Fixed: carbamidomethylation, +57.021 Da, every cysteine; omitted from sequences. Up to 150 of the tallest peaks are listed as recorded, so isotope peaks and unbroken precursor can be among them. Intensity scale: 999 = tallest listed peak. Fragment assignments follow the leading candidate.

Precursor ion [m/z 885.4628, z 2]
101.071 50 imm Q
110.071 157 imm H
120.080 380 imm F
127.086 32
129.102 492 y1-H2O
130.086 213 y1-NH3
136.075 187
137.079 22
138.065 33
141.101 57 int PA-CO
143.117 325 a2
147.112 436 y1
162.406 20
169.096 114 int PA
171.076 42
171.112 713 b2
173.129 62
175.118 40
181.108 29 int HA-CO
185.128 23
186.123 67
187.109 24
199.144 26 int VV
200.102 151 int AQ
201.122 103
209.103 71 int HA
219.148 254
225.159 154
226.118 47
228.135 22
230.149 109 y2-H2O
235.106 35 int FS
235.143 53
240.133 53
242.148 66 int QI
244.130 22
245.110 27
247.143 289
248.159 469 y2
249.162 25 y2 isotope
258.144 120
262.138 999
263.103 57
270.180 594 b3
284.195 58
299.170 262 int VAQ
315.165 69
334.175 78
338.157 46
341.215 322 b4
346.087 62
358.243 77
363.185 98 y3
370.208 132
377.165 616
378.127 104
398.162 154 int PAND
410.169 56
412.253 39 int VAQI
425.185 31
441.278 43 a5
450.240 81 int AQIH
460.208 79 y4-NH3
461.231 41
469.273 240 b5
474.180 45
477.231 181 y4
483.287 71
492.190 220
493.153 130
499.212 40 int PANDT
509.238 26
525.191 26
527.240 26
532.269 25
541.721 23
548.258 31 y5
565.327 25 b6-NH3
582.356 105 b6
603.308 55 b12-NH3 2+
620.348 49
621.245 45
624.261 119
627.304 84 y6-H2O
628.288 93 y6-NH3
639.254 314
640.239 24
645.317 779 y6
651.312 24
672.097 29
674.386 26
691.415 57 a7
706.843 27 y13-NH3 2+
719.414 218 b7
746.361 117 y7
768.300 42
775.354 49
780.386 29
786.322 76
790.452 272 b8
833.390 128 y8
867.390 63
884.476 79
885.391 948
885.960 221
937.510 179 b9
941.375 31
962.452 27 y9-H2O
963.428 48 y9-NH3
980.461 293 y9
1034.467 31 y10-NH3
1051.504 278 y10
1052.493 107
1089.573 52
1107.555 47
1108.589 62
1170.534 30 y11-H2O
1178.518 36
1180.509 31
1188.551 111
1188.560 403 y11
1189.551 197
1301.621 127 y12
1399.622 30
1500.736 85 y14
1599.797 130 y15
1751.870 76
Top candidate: AVVAQIHAFSTPANDTK
Reliability: 0.99
Calculated monoisotopic mass: 1768.9108 Da; Explained intensity: 56%

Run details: Proteins were proteolysed with trypsin. Instrument of acquisition: Q Exactive. Peaks come from MaxQuant's processed lists, in which most multiply charged fragments are given as 1+.